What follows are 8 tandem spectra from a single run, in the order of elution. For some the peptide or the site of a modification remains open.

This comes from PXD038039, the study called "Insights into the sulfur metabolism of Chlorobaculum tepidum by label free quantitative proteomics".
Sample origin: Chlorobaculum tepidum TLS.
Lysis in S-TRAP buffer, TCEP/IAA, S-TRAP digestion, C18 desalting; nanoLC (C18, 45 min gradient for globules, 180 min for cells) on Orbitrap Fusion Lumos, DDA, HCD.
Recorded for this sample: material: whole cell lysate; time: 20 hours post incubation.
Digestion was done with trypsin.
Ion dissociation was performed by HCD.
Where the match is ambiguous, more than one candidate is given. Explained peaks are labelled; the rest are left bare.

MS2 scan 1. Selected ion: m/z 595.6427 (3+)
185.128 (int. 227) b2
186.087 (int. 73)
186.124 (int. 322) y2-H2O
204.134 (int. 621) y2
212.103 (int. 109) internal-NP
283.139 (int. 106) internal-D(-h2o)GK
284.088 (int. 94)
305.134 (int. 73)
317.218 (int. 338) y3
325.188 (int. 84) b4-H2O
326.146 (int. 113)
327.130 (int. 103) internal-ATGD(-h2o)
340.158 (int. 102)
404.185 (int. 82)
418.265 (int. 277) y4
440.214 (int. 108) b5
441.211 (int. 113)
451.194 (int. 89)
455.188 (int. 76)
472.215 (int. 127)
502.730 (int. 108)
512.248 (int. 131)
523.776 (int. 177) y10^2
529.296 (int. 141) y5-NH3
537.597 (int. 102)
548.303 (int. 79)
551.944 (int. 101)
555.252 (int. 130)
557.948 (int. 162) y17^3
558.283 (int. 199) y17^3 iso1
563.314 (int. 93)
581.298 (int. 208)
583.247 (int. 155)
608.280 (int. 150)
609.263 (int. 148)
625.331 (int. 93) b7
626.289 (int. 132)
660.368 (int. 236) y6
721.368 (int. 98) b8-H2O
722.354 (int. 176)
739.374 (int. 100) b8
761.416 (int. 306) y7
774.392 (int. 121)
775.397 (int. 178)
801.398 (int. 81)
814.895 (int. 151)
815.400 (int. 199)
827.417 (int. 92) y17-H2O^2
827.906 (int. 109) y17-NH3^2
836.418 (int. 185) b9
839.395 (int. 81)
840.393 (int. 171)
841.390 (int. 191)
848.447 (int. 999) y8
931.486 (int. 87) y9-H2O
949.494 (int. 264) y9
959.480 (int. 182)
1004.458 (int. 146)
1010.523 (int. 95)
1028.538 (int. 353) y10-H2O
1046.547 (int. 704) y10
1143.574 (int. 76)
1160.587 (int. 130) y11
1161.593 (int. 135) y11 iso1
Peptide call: LATGD(-h2o)GKNPTSTNQTLGK
P(correct): 0.45
Lower-ranked matches: LAT(-h2o)GDGKNPTSTNQTLGK [0.40]
Localization is not certain.

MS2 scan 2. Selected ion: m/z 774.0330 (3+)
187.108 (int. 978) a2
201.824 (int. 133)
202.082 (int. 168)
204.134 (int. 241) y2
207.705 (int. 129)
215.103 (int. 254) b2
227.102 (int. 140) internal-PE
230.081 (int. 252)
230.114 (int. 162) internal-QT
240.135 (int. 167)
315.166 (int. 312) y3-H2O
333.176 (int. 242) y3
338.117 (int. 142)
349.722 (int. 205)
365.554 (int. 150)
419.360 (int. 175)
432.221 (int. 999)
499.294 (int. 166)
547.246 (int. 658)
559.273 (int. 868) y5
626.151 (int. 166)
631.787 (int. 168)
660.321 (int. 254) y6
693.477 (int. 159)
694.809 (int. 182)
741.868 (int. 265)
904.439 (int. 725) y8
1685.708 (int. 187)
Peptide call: DVYM(ox)QTFKEEKPFTPEEGK with an M+1 precursor
P(correct): 0.90

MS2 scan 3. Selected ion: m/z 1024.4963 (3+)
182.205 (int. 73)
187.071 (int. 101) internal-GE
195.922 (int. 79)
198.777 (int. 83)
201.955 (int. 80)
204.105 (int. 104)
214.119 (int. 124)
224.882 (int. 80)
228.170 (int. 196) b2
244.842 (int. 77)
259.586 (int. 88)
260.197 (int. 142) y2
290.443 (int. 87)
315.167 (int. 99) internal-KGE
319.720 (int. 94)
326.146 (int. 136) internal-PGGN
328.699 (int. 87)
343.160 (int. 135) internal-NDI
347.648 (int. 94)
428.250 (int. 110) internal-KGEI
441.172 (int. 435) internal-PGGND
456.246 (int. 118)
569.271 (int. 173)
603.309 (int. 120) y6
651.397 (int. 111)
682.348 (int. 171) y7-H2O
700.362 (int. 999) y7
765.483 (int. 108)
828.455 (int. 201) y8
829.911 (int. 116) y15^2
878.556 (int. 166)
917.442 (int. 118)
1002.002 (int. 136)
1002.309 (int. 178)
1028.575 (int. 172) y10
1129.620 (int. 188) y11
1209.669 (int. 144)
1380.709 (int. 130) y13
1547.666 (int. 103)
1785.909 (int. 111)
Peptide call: VKGEIGNFM(ox)AWYDYNHTTVKPGGNDIK with an M+1 precursor
P(correct): 0.75
Lower-ranked matches: VKGEIGNFMAW(ox)YDYNHTTVKPGGNDIK with an M+1 precursor [0.15]
Localization is not certain.

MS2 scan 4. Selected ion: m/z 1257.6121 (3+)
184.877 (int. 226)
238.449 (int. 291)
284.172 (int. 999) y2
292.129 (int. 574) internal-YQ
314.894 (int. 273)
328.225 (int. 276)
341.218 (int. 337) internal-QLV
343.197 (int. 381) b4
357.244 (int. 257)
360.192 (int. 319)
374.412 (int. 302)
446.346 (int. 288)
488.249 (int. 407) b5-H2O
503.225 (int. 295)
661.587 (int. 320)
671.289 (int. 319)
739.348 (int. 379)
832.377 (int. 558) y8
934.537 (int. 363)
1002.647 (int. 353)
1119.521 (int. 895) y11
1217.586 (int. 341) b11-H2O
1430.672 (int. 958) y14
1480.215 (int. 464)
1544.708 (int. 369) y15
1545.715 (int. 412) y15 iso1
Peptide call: IGATYQLVQNM(ox)TLGATYFHVNPVDSSLTGSTSDHK with an M+2 precursor
P(correct): 0.55

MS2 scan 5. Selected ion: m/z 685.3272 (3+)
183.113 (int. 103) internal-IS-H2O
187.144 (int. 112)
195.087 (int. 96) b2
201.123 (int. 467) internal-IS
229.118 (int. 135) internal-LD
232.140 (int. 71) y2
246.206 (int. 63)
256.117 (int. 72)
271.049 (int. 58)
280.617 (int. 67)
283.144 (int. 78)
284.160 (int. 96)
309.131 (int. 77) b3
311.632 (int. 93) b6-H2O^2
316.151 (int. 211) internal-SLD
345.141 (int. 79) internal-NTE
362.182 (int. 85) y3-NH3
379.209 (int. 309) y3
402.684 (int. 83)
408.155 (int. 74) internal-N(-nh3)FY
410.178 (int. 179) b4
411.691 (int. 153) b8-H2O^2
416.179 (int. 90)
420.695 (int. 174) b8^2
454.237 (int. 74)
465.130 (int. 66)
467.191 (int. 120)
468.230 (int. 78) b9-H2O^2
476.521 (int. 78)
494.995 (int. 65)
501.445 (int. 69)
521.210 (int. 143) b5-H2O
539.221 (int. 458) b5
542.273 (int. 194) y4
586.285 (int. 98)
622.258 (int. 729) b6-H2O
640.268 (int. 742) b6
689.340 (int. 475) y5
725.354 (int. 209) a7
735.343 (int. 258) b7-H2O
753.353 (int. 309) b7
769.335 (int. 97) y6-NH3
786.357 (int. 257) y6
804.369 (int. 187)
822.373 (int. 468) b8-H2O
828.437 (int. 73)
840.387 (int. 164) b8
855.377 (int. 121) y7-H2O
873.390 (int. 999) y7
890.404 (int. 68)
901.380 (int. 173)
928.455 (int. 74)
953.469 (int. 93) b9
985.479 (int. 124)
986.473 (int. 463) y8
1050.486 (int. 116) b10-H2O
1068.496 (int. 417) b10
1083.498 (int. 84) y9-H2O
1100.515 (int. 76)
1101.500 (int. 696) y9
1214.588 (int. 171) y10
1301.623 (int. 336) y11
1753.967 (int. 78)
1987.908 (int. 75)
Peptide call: HGNTETISLDISN(-nh3)FYFGR
P(correct): 0.75

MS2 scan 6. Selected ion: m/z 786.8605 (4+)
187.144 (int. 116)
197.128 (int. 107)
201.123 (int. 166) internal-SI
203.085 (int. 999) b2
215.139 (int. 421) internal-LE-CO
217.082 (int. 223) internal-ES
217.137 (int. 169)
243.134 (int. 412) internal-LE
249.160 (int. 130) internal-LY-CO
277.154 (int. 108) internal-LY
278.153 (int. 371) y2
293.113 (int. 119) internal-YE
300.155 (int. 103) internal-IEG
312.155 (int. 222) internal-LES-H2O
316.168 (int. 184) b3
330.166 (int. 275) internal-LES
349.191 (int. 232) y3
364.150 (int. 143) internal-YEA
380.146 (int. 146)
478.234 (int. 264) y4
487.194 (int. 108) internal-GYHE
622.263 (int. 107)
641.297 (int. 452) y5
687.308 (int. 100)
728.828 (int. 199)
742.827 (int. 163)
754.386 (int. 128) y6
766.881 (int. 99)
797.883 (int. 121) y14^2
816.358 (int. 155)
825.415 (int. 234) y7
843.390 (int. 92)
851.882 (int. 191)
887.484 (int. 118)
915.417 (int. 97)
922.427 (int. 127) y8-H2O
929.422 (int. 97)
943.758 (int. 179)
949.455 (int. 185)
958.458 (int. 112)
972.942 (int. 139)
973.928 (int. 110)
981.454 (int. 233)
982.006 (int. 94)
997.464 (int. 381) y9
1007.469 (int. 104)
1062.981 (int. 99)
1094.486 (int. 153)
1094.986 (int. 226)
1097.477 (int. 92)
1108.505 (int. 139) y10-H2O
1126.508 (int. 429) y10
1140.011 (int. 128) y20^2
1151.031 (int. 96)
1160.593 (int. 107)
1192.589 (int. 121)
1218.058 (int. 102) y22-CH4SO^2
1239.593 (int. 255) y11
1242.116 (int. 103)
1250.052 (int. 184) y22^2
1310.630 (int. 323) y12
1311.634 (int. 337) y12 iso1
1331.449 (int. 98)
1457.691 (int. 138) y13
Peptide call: AMLESIGYHEVGM(ox)DHFAIEGDALYEAMK with an M+1 precursor
P(correct): 0.98

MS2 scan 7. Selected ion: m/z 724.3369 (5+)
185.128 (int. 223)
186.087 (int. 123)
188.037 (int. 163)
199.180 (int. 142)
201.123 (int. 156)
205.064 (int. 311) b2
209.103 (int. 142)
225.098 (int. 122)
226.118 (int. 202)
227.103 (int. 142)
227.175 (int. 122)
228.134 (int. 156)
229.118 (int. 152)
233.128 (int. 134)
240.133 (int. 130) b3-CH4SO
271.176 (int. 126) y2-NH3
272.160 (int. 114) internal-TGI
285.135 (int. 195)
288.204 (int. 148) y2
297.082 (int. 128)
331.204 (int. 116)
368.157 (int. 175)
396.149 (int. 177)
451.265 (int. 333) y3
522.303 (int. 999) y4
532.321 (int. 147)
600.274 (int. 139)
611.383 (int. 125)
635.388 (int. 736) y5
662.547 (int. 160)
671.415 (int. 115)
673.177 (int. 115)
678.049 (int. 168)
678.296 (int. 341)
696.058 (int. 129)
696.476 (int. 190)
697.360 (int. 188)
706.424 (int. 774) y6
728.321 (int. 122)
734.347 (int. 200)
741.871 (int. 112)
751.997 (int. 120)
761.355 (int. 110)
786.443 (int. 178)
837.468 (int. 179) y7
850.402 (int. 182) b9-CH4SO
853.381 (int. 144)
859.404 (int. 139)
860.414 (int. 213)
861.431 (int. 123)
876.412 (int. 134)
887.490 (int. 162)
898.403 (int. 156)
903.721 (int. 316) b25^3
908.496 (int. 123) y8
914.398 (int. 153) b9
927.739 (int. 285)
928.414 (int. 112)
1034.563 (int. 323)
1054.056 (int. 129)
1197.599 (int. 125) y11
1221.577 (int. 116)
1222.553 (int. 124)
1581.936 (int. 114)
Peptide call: GM(ox)VSHTGIDFHVDEYAEHAIGHSSDAMAIAYIR with an M+1 precursor
P(correct): 0.90

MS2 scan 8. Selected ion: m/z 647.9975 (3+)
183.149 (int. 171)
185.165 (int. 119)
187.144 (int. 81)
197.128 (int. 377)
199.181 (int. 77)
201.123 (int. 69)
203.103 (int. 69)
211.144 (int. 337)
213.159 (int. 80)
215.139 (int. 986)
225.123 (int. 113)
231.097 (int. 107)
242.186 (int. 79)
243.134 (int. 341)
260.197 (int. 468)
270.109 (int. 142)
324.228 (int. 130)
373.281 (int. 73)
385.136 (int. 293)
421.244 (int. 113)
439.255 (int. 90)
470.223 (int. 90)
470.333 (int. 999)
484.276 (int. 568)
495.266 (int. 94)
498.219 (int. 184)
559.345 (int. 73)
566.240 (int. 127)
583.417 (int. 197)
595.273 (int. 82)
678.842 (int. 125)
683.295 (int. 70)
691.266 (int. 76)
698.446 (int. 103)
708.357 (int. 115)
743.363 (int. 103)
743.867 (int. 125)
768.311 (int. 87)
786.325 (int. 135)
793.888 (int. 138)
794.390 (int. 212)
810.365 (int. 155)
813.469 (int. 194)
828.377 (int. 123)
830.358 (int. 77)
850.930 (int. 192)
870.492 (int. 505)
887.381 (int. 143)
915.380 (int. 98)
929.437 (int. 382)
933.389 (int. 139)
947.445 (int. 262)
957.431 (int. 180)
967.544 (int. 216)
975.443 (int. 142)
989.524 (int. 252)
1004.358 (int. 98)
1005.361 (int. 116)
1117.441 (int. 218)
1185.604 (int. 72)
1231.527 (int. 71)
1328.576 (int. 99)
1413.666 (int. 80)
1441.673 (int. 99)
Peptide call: no reliable match